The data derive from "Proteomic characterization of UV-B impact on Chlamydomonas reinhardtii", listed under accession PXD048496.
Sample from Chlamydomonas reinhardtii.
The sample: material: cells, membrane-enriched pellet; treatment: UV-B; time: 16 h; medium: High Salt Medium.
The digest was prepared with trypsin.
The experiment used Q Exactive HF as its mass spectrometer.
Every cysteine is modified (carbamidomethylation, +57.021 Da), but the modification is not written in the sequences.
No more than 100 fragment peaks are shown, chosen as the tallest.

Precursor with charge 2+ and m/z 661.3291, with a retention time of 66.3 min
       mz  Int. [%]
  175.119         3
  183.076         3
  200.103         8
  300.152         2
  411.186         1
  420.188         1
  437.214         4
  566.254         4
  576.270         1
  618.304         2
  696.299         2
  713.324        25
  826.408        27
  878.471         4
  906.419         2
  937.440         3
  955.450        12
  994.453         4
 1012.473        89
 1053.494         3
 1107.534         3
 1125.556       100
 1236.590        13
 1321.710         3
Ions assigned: none made
Likeliest peptide: none found